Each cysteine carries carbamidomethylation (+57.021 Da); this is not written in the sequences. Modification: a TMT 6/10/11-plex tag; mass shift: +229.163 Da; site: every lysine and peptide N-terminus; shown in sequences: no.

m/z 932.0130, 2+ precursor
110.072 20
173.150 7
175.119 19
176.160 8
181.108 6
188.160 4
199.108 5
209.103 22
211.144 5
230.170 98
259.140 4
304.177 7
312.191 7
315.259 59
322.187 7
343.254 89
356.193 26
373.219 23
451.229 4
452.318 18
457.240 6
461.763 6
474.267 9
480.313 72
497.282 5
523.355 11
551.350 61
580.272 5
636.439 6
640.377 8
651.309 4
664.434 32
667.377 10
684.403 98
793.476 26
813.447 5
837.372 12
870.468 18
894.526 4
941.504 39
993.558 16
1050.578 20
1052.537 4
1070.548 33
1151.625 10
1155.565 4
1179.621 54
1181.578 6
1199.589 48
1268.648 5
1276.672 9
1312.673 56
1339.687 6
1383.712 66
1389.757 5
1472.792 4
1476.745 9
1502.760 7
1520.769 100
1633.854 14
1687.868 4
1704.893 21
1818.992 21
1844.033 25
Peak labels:
y14: 1520.769
y6: 684.403
cleaved tag: 230.170
b1: 343.254
b2: 480.313
y13: 1383.712
b3: 551.350
a1: 315.259
y12: 1312.673
b9: 1179.621
y11: 1199.589
y9: 941.504
y10: 1070.548
b4: 664.434
y3-NH3: 356.193
b5: 793.476
y3: 373.219
internal HA: 209.103
imm(H): 110.072
b8: 1050.578
y1: 175.119
y8: 870.468
a2: 452.318
b7: 993.558
a3: 523.355
a9: 1151.625
y6-NH3: 667.377
b10: 1276.672
y4: 474.267
internal PLT: 312.191
internal HAI: 322.187
y14-H2O: 1502.760
internal HA-CO: 181.108
a4: 636.439
y4-NH3: 457.240
y11-H2O: 1181.578
internal PL: 211.144
internal TP: 199.108
b7++: 497.282
y7: 813.447
b11: 1389.757
b12-H2O: 1472.792
internal HAIE: 451.229
y10-H2O: 1052.537
y2-NH3: 259.140
Candidate: IHAIEEAGEPLTPTR
Confidence: 0.99
Modifications: only the fixed ones
Monoisotopic mass: 1862.0101 Da
Share of listed intensity explained: 88%
Bond coverage: 13 of 14
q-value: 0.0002
Protein match: Oligopeptidase F (SAV1000, A0A0H3JQU5)
Location: 471-485
Organism: Staphylococcus aureus
Neutral mass: 1862.011 Da
Residues the ladder does not order: P13-T14

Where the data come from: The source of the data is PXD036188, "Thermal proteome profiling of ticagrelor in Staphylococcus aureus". The analysed material came from Staphylococcus aureus. Two-dimensional thermal proteome profiling (temperature and ticagrelor concentration) was used to find proteins whose stability or abundance changes when Staphylococcus aureus lysate or live cells are exposed to the antiplatelet drug ticagrelor. This was part of a study of drug combinations in Gram-positive bacteria, where ticagrelor synergised with cationic antibiotics. Peptides were generated by digestion with trypsin. The mass spectrometer used for acquisition was Q Exactive.